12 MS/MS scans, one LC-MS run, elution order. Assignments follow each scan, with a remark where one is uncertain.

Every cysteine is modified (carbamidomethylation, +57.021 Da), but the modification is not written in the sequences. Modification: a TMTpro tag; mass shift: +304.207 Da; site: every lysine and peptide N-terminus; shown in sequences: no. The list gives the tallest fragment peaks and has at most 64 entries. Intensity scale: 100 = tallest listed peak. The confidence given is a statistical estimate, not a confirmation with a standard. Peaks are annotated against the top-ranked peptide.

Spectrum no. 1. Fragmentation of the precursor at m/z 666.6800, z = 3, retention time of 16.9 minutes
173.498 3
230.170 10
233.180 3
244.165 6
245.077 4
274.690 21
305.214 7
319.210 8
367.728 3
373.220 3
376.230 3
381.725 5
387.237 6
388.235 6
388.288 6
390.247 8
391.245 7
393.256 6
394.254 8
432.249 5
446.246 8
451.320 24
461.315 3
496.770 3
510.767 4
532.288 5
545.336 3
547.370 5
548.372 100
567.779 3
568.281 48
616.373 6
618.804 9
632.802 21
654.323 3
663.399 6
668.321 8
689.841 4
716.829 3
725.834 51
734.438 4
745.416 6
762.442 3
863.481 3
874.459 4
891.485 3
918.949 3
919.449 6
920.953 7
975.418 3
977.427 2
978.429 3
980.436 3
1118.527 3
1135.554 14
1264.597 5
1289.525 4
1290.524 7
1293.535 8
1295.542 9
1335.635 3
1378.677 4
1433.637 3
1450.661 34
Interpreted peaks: 451.320 y1 +K, 548.372 y2 +P, 274.690 y2++, 663.399 y3 +D, 734.438 y4 +A, 863.481 y5 +E, 618.804 y8++ +EED, 461.315 b1 +R, 762.442 b4 +TAE, 381.725 b4++, 891.485 b5 +E, 446.246 b5++, 510.767 b6++ +E, 1135.554 b7 +D, 568.281 b7++, 1264.597 b8 +E, 632.802 b8++, 1335.635 b9 +A, 668.321 b9++, 1450.661 b10 +D, 725.834 b10++, 545.336 b2-NH3, 616.373 b3-NH3, 745.416 b4-NH3, 874.459 b5-NH3, 1118.527 b7-NH3, 1433.637 b10-NH3, 716.829 b10-H2O++, 245.077 ED internal, 305.214 tag ion
Assignment: RTAEEEDEADPK, 99%
PTMs: only the fixed ones | Cleavages seen: 9 of 11 | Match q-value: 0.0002 | Source protein: Parathymosin (Ptms, P04550) | Residues: 81-92 | Taxon: Rattus norvegicus

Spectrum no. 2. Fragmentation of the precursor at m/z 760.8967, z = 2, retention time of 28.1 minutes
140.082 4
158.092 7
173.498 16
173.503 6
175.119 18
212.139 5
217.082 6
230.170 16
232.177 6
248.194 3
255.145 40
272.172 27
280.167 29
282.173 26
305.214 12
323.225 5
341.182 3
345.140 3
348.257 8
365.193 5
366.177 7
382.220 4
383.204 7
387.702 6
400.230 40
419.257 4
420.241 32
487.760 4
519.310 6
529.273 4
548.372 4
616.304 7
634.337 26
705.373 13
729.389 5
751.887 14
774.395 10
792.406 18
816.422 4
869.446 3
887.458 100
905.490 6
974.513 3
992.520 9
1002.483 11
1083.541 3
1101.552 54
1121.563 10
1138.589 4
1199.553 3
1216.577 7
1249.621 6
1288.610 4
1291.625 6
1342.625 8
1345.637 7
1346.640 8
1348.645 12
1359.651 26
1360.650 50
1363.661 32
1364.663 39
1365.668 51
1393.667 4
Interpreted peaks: 175.119 y1 +R, 272.172 y2 +P, 400.230 y3 +Q, 529.273 y4 +E, 616.304 y5 +S, 729.389 y6 +L, 816.422 y7 +S, 887.458 y8 +A, 1002.483 y9 +D, 1101.552 y10 +V, 420.241 b1 +D, 519.310 b2 +V, 634.337 b3 +D, 705.373 b4 +A, 792.406 b5 +S, 905.490 b6 +L, 992.520 b7 +S, 1121.563 b8 +E, 1249.621 b9 +Q, 158.092 y1-NH3, 255.145 y2-NH3, 382.220 y3-H2O, 383.204 y3-NH3, 869.446 y8-H2O, 1083.541 y10-H2O, 774.395 b5-H2O, 974.513 b7-H2O, 751.887 precursor-H2O++, 217.082 SE internal, 345.140 SEQ internal, 305.214 tag ion
Assignment: DVDASLSEQPR, 99%
PTMs: only the fixed ones | Cleavages seen: 10 of 10 | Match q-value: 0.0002

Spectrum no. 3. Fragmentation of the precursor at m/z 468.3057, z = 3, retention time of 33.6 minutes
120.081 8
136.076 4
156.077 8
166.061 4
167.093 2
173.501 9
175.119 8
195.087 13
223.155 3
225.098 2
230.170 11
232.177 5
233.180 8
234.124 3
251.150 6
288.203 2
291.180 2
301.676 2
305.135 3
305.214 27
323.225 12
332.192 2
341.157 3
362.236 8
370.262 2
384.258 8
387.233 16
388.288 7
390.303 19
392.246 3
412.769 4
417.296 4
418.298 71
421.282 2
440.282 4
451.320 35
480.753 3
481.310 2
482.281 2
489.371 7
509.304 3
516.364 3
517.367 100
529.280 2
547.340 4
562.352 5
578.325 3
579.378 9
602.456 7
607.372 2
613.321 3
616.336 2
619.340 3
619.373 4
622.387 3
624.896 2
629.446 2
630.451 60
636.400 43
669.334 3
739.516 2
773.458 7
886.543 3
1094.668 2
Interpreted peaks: 451.320 y1 +K, 579.378 y2 +Q, 636.400 y3 +G, 773.458 y4 +H, 387.233 y4++, 418.298 b1 +L, 630.451 b3 +LV, 384.258 b4++ +H, 412.769 b5++ +G, 562.352 y2-NH3, 619.373 y3-NH3, 390.303 a1, 602.456 a3, 167.093 HG-CO internal, 195.087 HG internal, 305.214 tag ion
Assignment: LLVHGQK, 45%; alternatively LVLHGQK, 35%

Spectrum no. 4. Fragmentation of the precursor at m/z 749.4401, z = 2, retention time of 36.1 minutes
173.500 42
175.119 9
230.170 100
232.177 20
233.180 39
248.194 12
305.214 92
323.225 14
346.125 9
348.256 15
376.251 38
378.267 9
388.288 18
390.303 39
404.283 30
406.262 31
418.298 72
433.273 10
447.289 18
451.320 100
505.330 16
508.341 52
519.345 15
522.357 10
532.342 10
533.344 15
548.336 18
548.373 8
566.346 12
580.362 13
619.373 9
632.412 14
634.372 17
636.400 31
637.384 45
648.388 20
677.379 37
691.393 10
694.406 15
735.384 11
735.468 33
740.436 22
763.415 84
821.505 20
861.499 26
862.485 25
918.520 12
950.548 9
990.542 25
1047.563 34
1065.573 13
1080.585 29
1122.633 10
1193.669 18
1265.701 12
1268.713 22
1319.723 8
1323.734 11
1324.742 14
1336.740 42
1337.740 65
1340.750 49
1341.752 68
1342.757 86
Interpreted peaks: 451.320 y1 +K, 580.362 y2 +E, 637.384 y3 +G, 821.505 y5 +AL, 950.548 y6 +E, 1122.633 y8 +AT, 376.251 b1 +A, 447.289 b2 +A, 548.336 b3 +T, 677.379 b4 +E, 861.499 b6 +AL, 918.520 b7 +G, 1047.563 b8 +E, 619.373 y3-H2O, 348.256 a1, 740.436 precursor-H2O++, 305.214 tag ion
Assignment: AATEALGEK, 90%
PTMs: only the fixed ones | Cleavages seen: 7 of 8 | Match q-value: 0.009 | Source protein: Myosin phosphatase Rho-interacting protein (Mprip, Q9ERE6) | Residues: 972-980 | Taxon: Rattus norvegicus

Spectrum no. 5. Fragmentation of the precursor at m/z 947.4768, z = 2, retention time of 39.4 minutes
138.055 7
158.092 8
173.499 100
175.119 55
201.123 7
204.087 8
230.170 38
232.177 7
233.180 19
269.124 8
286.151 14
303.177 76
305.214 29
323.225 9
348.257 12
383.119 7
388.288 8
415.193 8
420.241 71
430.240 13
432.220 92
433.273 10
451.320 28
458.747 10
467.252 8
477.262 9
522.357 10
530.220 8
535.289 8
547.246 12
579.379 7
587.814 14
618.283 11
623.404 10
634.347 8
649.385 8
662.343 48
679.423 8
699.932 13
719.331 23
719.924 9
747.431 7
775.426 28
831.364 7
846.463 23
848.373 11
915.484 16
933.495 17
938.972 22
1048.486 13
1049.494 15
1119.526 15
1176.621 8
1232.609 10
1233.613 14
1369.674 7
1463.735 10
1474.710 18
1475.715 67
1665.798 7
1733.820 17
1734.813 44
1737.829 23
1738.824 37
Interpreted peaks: 175.119 y1 +R, 303.177 y2 +Q, 432.220 y3 +E, 547.246 y4 +D, 618.283 y5 +A, 719.331 y6 +T, 848.373 y7 +E, 1048.486 y9 +SI, 1119.526 y10 +A, 1232.609 y11 +L, 1474.710 y14 +GGQ, 420.241 b1 +D, 477.262 b2 +G, 662.343 b4 +GQ, 775.426 b5 +L, 846.463 b6 +A, 933.495 b7 +S, 158.092 y1-NH3, 286.151 y2-NH3, 415.193 y3-NH3, 530.220 y4-NH3, 915.484 b7-H2O, 634.347 a4, 747.431 a5, 201.123 SI internal, 305.214 tag ion, 1049.494 y9 isotope, 1233.613 y11 isotope
Assignment: DGGQLASIETADEQR, 99%
PTMs: only the fixed ones | Cleavages seen: 13 of 14 | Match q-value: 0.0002 | Source protein: Layilin (Layn, A0ABK0L4T7) | Residues: 87-101 | Taxon: Rattus norvegicus

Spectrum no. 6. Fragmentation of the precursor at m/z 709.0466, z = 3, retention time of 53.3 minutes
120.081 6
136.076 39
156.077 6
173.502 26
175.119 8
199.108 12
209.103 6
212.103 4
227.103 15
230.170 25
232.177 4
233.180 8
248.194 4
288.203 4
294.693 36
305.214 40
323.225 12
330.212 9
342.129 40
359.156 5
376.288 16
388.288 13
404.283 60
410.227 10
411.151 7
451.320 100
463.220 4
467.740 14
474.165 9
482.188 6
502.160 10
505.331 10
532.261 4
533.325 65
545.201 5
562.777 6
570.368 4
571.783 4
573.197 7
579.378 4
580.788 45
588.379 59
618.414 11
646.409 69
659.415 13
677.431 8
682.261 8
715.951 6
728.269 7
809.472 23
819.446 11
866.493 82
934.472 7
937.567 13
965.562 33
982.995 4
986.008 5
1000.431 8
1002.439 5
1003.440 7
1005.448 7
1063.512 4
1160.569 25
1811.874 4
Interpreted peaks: 451.320 y1 +K, 588.379 y2 +H, 294.693 y2++, 659.415 y3 +A, 330.212 y3++, 819.446 y4 +C, 410.227 y4++, 934.472 y5 +D, 467.740 y5++, 1063.512 y6 +E, 532.261 y6++, 1160.569 y7 +P, 580.788 y7++, 404.283 b1 +V, 533.325 b2 +E, 646.409 b3 +I, 809.472 b4 +Y, 866.493 b5 +G, 965.562 b6 +V, 570.368 y2-H2O, 571.783 y7-H2O++, 376.288 a1, 505.331 a2, 618.414 a3, 937.567 a6, 199.108 PE-CO internal, 209.103 AH internal, 227.103 PE internal, 342.129 PED internal, 463.220 EIYG internal, 502.160 PEDC internal, 573.197 PEDCA internal, 136.076 Imm-Y, 305.214 tag ion
Assignment: VEIYGVPEDCAHK, 99%
PTMs: only the fixed ones | Cleavages seen: 12 of 12 | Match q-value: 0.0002 | Source protein: Phosphoinositide phospholipase C (Plcd3, A0ABK0LMR7) | Residues: 686-698 | Taxon: Rattus norvegicus

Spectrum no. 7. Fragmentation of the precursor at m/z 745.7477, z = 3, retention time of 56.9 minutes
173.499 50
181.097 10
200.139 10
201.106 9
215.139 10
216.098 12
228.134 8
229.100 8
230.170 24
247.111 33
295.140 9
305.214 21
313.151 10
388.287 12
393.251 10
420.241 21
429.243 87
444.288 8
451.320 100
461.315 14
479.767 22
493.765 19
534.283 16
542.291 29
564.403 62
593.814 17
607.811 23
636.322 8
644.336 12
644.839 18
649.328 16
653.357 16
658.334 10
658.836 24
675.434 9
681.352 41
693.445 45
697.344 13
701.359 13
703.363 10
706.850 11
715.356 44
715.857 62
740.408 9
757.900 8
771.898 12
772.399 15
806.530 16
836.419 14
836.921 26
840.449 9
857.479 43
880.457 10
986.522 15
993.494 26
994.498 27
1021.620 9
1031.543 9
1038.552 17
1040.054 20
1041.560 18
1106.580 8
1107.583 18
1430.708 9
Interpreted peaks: 451.320 y1 +K, 564.403 y2 +L, 693.445 y3 +E, 806.530 y4 +L, 1021.620 y6 +TN, 461.315 b1 +R, 857.479 b5, 429.243 b5++, 986.522 b6 +E, 493.765 b6++, 542.291 b7++ +P, 607.811 b8++ +M, 658.334 b9++ +T, 715.356 b10++ +N, 771.898 b11++ +L, 836.419 b12++ +E, 675.434 y3-H2O, 840.449 b5-NH3, 420.241 b5-H2O++, 649.328 b9-H2O++, 200.139 NL-CO internal, 201.106 PM-CO internal, 216.098 TN internal, 228.134 NL internal, 229.100 PM internal, 305.214 tag ion, 715.857 b10++ isotope, 772.399 b11++ isotope, 836.921 b12++ isotope
Assignment: RPSPDEPMTNLELK, 99%
PTMs: only the fixed ones | Cleavages seen: 10 of 13 | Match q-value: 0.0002 | Source protein: Cysteine and histidine-rich domain-containing protein 1 (Chordc1, D4A4T9) | Residues: 108-121 | Taxon: Rattus norvegicus

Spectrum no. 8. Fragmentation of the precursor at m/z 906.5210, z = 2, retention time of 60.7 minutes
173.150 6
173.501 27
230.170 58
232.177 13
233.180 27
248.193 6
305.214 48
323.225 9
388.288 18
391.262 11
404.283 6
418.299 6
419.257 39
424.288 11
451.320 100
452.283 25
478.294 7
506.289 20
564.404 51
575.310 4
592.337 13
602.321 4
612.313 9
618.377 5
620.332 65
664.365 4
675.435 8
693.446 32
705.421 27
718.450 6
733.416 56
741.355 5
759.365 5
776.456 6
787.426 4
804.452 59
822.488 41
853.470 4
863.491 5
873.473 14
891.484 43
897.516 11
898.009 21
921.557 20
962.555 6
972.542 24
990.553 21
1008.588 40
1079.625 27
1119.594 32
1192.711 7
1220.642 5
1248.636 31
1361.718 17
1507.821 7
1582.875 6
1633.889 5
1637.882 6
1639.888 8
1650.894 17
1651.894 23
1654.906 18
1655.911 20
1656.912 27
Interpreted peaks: 451.320 y1 +K, 564.404 y2 +L, 693.446 y3 +E, 822.488 y4 +E, 1192.711 y7 +LTR, 990.553 b6, 1119.594 b7 +E, 1248.636 b8 +E, 1361.718 b9 +L, 675.435 y3-H2O, 972.542 b6-H2O, 962.555 a6, 1220.642 a8, 897.516 precursor-H2O++, 898.009 precursor-NH3++, 305.214 tag ion
Assignment: EADLTREELK, 50%; alternatively EADLTRELEK, 20%

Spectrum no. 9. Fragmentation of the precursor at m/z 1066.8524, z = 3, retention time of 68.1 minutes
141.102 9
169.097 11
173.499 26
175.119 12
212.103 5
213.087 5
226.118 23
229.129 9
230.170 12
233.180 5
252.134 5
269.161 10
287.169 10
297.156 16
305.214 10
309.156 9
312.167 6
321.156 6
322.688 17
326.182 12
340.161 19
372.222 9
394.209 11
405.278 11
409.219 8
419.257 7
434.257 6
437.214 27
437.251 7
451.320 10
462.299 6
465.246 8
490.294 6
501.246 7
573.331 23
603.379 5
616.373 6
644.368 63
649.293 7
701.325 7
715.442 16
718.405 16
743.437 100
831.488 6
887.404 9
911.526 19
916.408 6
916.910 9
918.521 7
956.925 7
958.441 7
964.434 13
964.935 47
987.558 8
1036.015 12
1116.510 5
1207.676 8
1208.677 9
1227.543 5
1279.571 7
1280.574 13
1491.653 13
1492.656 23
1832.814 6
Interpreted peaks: 175.119 y1 +R, 501.246 y3 +YY, 701.325 y5 +AE, 887.404 y6 +W, 958.441 y7 +A, 1116.510 y9 +SA, 1279.571 y10 +Y, 1491.653 y12 +PD, 964.434 y17++, 321.156 y2-NH3, 573.331 b3-CH4SO, 644.368 b4-CH4SO, 743.437 b5-CH4SO, 911.526 b7-CH4SO, 1207.676 b11-CH4SO, 305.214 tag ion, 1208.677 b11-CH4SO isotope, 1492.656 y12 isotope
Assignment: M[Oxidation]GQAVPAPAGAPPGGQPDYSAAWAEYYR, 90%
PTMs: oxidation on M1 | Cleavages seen: 9 of 27 | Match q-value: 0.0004 | Source protein: Far upstream element-binding protein 1 (Fubp1, Q32PX7) | Residues: 588-615 | Taxon: Rattus norvegicus

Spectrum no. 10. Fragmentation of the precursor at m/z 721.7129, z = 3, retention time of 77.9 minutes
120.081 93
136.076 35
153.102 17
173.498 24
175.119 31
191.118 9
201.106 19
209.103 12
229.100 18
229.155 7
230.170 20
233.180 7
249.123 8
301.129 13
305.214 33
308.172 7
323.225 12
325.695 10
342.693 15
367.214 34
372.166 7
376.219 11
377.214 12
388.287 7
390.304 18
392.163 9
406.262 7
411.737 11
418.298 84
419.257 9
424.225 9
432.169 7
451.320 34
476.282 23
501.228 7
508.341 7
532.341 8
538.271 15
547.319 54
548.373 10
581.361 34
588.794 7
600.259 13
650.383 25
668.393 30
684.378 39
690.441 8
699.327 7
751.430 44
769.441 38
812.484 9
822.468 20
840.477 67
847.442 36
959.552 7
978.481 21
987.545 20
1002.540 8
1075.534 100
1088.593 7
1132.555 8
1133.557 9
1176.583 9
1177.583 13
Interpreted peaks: 175.119 y1 +R, 377.214 y3 +TT, 476.282 y4 +V, 547.319 y5 +A, 684.378 y6 +H, 342.693 y6++, 847.442 y7 +Y, 424.225 y7++, 978.481 y8 +M, 1075.534 y9 +P, 538.271 y9++, 1176.583 y10 +T, 588.794 y10++, 418.298 b1 +I, 581.361 b2 +Y, 668.393 b3 +S, 769.441 b4 +T, 840.477 b5 +A, 987.545 b6 +F, 1088.593 b7 +T, 650.383 b3-H2O, 751.430 b4-H2O, 822.468 b5-H2O, 390.304 a1, 812.484 a5, 959.552 a6, 201.106 PM-CO internal, 209.103 HA internal, 229.100 PM internal, 249.123 FT internal, 301.129 YH internal, 308.172 HAV internal, 372.166 YHA internal, 392.163 PMY internal, 432.169 MYH internal, 600.259 PMYHA internal, 699.327 PMYHAV internal, 120.081 Imm-F, 136.076 Imm-Y, 305.214 tag ion, 1177.583 y10 isotope
Assignment: IYSTAFTPMYHAVTTR, 99%
PTMs: only the fixed ones | Cleavages seen: 14 of 15 | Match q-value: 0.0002 | Source protein: Glutathione reductase (Gsr, P70619) | Residues: 344-359 | Taxon: Rattus norvegicus

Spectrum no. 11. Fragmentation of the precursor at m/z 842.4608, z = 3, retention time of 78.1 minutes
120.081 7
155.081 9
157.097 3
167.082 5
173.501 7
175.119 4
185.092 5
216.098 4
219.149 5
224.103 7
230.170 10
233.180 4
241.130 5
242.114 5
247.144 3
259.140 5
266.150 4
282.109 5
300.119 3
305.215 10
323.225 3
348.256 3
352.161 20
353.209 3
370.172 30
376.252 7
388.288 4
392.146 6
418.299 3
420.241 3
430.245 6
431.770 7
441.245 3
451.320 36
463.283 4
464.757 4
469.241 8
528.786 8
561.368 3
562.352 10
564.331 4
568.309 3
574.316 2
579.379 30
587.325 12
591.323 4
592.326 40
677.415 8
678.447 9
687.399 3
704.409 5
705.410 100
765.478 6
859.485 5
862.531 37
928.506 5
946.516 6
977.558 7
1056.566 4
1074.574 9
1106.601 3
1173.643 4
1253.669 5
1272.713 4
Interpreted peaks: 451.320 y1 +K, 579.379 y2 +Q, 678.447 y3 +V, 765.478 y4 +S, 862.531 y5 +P, 431.770 y5++, 977.558 y6 +D, 1106.601 y7 +E, 1253.669 y8 +F, 376.252 b1 +A, 463.283 b2 +S, 592.326 b3 +E, 705.410 b4 +L, 859.485 b6 +PG, 946.516 b7 +S, 1074.574 b8 +Q, 1173.643 b9 +V, 1272.713 b10 +V, 561.368 y2-H2O, 562.352 y2-NH3, 574.316 b3-H2O, 687.399 b4-H2O, 928.506 b7-H2O, 1056.566 b8-H2O, 348.256 a1, 564.331 a3, 677.415 a4, 155.081 PG internal, 157.097 PS-CO internal, 167.082 PS-H2O internal, 185.092 PS internal, 216.098 SQ internal, 219.149 VF-CO internal, 224.103 PGS-H2O internal, 242.114 PGS internal, 247.144 VF internal, 282.109 DPS-H2O internal, 300.119 DPS internal, 370.172 PGSQ internal, 392.146 FED internal, 469.241 PGSQV internal, 568.309 PGSQVV internal, 120.081 Imm-F, 305.215 tag ion
Assignment: ASELPGSQVVFEDPSVQK, 99%
PTMs: only the fixed ones | Cleavages seen: 16 of 17 | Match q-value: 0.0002 | Source protein: Na(+)/citrate cotransporter (Slc13a5, Q8CJ44) | Residues: 181-198 | Taxon: Rattus norvegicus

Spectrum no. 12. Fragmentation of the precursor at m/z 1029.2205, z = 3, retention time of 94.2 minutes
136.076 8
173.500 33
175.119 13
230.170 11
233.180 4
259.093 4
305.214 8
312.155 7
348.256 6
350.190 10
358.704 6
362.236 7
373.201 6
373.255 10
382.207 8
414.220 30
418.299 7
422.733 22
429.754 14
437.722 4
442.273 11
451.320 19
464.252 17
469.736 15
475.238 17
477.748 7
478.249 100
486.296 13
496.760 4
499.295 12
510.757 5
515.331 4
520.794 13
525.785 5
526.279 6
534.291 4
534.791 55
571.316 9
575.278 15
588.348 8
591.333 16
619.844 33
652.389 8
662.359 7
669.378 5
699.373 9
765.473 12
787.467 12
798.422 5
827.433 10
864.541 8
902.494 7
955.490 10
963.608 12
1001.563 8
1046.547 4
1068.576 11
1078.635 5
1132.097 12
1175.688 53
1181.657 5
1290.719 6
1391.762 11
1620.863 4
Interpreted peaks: 175.119 y1 +R, 515.331 y4 +NLL, 652.389 y5 +H, 765.473 y6 +L, 864.541 y7 +V, 963.608 y8 +V, 1078.635 y9 +D, 1175.688 y10 +P, 588.348 y10++, 1290.719 y11 +D, 1391.762 y12 +T, 442.273 b1 +H, 571.316 b2 +E, 699.373 b3 +Q, 350.190 b3++, 827.433 b4 +Q, 414.220 b4++, 955.490 b5 +Q, 478.249 b5++, 1068.576 b6 +L, 534.791 b6++, 1181.657 b7 +L, 591.333 b7++, 619.844 b8++ +G, 669.378 b9++ +V, 798.422 b11++ +EE, 469.736 b5-NH3++, 525.785 b6-H2O++, 526.279 b6-NH3++, 259.093 EE internal, 312.155 PDV internal, 305.214 tag ion
Assignment: HEQQQLLGVEEVTDPDVVLHNLLR, 99%
PTMs: only the fixed ones | Cleavages seen: 20 of 23 | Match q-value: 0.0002 | Source protein: Deubiquitinating protein VCPIP1 (Vcpip1, Q8CF97) | Residues: 76-99 | Taxon: Rattus norvegicus

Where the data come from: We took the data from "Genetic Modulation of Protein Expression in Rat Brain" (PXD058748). Species sampled: Rattus norvegicus. Sample details: material: whole brain. The protein sample was treated with trypsin for digestion. Fragment spectra were generated by HCD and measured on Orbitrap Fusion.